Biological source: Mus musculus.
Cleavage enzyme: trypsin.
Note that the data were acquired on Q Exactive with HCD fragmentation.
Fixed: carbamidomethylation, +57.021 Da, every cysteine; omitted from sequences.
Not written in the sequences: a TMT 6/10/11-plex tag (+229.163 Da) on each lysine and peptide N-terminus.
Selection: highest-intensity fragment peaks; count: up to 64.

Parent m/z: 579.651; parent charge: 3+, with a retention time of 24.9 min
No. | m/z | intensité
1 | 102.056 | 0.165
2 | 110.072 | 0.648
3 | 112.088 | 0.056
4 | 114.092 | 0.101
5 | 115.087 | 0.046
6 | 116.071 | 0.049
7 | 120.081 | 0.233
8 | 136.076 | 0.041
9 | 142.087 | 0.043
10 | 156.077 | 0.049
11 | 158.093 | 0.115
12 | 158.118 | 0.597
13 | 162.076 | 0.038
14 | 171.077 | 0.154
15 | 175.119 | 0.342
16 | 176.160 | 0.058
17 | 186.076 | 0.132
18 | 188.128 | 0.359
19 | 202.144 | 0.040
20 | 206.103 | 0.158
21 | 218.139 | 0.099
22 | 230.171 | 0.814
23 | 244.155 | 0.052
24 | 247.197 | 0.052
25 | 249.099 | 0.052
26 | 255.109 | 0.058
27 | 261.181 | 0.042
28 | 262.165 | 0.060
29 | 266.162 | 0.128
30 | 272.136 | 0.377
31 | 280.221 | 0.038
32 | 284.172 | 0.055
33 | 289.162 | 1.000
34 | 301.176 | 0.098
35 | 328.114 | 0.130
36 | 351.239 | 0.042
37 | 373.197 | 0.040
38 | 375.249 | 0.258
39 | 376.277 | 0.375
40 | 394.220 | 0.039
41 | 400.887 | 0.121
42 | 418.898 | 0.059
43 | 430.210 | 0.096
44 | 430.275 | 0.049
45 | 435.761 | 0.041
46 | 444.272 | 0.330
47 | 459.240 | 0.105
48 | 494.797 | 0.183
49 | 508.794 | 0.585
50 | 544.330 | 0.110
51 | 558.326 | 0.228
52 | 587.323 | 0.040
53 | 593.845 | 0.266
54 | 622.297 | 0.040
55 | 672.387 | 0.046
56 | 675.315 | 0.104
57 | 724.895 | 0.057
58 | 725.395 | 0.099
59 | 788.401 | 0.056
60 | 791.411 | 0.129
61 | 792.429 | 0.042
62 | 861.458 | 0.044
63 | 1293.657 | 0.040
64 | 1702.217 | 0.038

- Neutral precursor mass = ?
  A neutral mass of 1735.931 Da follows from (m/z − 1.00728) × 3.

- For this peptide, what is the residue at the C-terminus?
  R (arginine).

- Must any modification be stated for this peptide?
  No modifications to list.

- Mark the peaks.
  {"imm. E": 102.056, "imm. R-NH3": 112.088, "imm. F": 120.081, "y1-NH3+": 158.093, "y1+": 175.119, "cleaved tag": 230.171, "y2-NH3+": 272.136, "y2+": 289.162, "b2++": 351.239, "b4-NH3++": 435.761, "b4++": 444.272, "b5++": 508.794, "b6++": 558.326, "b7++": 593.845, "y5+": 622.297, "b9++": 724.895, "b9++ M+1": 725.395}

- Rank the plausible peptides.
  KNGEEVAFDNR 0.99

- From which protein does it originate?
  Titin (Ttn, A2ASS6), residues 14557 to 14567.

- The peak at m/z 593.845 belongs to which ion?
  At m/z 593.845: b7++, corresponding to the first 7 residues (KNGEEVA), charge 2+.

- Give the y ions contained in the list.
  y1, y2 and y5.